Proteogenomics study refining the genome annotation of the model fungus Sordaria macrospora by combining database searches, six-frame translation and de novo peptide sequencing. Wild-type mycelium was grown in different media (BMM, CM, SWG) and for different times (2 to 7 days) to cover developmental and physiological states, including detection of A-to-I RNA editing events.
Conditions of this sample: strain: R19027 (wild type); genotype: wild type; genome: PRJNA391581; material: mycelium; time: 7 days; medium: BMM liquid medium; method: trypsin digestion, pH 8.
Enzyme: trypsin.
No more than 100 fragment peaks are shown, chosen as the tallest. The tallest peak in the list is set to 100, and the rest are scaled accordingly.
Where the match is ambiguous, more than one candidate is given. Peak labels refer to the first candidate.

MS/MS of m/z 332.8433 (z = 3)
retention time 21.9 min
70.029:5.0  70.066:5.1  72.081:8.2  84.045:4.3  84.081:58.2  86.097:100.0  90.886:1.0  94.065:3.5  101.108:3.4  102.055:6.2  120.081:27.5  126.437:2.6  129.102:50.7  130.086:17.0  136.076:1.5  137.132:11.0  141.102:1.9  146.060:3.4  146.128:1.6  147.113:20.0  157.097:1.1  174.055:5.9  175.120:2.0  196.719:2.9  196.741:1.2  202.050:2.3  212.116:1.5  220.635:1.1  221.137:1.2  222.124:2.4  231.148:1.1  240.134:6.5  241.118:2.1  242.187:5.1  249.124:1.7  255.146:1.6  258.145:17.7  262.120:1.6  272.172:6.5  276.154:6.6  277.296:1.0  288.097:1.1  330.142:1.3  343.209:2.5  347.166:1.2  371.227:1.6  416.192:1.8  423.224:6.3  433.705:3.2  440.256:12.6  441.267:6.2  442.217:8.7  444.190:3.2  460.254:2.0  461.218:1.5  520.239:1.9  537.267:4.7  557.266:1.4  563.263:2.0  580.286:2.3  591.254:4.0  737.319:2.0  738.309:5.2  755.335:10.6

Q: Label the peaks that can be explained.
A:
84.045 imm. E-H2O
84.081 imm. K-NH3
86.097 imm. L/I
101.108 imm. K
102.055 imm. E
120.081 imm. F
129.102 y1-H2O
130.086 y1-NH3
147.113 y1
212.116 y3++
242.187 b2
258.145 y2-H2O
262.120 internal-NF
276.154 y2
423.224 y3
433.705 y6-NH3++
442.217 y6++
460.254 b3
461.218 internal-KW[Dioxidation]N
520.239 y4-NH3
537.267 y4
557.266 b4-NH3
737.319 y5-H2O
738.309 y5-NH3
755.335 y5

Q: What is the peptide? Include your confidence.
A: IKW[Dioxidation]NFEK 90%

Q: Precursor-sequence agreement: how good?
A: The theoretical value, m/z 332.8432, yields a relative error of +0.4 ppm.

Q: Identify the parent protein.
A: Glutathione peroxidase (SMACR_06594, A0A8S8ZXK0), residues 186 to 192.

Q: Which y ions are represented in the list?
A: y1, y2, y3, y4, y5 and y6.

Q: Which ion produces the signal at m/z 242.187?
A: m/z 242.187 is assigned as b2, that is, the first 2 residues (IK), charge 1+.